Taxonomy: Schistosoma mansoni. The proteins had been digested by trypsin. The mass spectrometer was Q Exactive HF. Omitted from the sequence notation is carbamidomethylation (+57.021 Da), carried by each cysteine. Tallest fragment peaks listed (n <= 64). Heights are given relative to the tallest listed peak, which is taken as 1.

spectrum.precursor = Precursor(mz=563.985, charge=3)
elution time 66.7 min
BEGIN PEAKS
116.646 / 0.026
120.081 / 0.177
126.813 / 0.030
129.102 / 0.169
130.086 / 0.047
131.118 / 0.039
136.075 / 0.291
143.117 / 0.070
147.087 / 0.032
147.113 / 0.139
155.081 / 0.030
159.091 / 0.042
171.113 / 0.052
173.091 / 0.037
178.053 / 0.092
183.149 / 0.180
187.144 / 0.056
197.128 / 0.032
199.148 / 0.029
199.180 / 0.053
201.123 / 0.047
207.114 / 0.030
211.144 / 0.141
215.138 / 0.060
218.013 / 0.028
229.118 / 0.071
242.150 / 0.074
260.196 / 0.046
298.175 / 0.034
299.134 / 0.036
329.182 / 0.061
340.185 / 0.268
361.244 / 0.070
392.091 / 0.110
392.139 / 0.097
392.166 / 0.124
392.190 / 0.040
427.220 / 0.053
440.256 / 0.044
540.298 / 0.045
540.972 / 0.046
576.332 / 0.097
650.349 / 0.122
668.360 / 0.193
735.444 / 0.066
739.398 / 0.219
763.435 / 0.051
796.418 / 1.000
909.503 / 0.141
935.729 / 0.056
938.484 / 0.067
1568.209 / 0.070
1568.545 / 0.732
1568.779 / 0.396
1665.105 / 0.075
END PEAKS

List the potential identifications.
1. LQSPIEIIGYSQTLK (high, 99%)

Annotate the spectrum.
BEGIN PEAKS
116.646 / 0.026 ?
120.081 / 0.177 ?
126.813 / 0.030 ?
129.102 / 0.169 y1-H2O
130.086 / 0.047 y1-NH3
131.118 / 0.039 ?
136.075 / 0.291 Imm-Y
143.117 / 0.070 ?
147.087 / 0.032 ?
147.113 / 0.139 y1
155.081 / 0.030 ?
159.091 / 0.042 ?
171.113 / 0.052 ?
173.091 / 0.037 ?
178.053 / 0.092 ?
183.149 / 0.180 ?
187.144 / 0.056 ?
197.128 / 0.032 ?
199.148 / 0.029 ?
199.180 / 0.053 ?
201.123 / 0.047 ?
207.114 / 0.030 ?
211.144 / 0.141 ?
215.138 / 0.060 ?
218.013 / 0.028 ?
229.118 / 0.071 ?
242.150 / 0.074 b2
260.196 / 0.046 y2
298.175 / 0.034 internal-SPI
299.134 / 0.036 ?
329.182 / 0.061 b3
340.185 / 0.268 internal-PIE
361.244 / 0.070 y3
392.091 / 0.110 ?
392.139 / 0.097 ?
392.166 / 0.124 ?
392.190 / 0.040 ?
427.220 / 0.053 internal-SPIE
440.256 / 0.044 ?
540.298 / 0.045 ?
540.972 / 0.046 ?
576.332 / 0.097 y5
650.349 / 0.122 b6-H2O
668.360 / 0.193 b6
735.444 / 0.066 ?
739.398 / 0.219 y6
763.435 / 0.051 b7-H2O
796.418 / 1.000 y7
909.503 / 0.141 y8
935.729 / 0.056 ?
938.484 / 0.067 ?
1568.209 / 0.070 ?
1568.545 / 0.732 ?
1568.779 / 0.396 ?
1665.105 / 0.075 ?
END PEAKS

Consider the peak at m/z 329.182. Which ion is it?
That's b3 at m/z 329.182, in other words the first 3 residues (LQS), charge 1+.